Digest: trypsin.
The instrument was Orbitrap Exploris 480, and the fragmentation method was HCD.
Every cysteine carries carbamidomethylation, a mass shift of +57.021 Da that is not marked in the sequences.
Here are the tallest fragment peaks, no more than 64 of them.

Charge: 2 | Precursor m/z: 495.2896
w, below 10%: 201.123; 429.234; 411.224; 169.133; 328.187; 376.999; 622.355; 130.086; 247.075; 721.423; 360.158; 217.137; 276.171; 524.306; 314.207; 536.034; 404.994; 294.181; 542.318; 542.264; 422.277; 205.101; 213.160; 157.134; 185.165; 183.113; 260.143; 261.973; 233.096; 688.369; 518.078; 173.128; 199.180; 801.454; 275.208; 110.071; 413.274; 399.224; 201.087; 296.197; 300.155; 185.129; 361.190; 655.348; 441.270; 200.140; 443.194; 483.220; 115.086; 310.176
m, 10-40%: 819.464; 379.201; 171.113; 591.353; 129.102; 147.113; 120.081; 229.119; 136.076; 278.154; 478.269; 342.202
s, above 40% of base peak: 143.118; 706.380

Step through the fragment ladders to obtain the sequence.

Precursor m/z 495.2896 at 2+ works out to 988.565 Da neutral mass.

y ladder, starting at 19.018 for water plus a proton, read from the C-terminus:
y1 147.113: +128.095 = K
y2 278.154: +131.041 = M
y3 379.201: +101.047 = T
y4 478.269: +99.068 = V
y5 591.353: +113.084 = L/I
y6 706.380: +115.027 = D
y7 819.464: +113.084 = L/I
MH+ - last y ion: 170.11 = maybe A + V, or G + L/I; order not shown

b series, reading in from the N-terminus, initial value a proton (1.007):
b2 171.113: +170.106 = maybe A + V, or G + L/I; order not shown
b4 399.224: +228.111 = maybe D + L/I, or E + V, or M + P; order not shown

Sequence with mass gaps: (170.106 Da)LDLVTMK. I and L are not distinguished.

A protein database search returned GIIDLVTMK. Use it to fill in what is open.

GI weighs 170.106, for the gap of 170.106.
Peptide mass: 988.563 Da (calculated).

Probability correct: 99%
Identified fragments:
147.113	y1 +K
278.154	y2 +M
379.201	y3 +T
478.269	y4 +V
591.353	y5 +L
706.380	y6 +D
819.464	y7 +I
171.113	b2 +GI
399.224	b4 +ID
129.102	y1-18
130.086	y1-17
260.143	y2-18
361.190	y3-18
688.369	y6-18
801.454	y7-18
143.118	a2
173.128	internal VT-28
183.113	internal VT-18
185.165	internal LV-28
201.123	internal VT
205.101	internal TM-28
213.160	internal LV
229.119	internal ID
233.096	internal TM
296.197	internal LVT-18
314.207	internal LVT
328.187	internal DLV
342.202	internal IID
429.234	internal DLVT
441.270	internal IDLV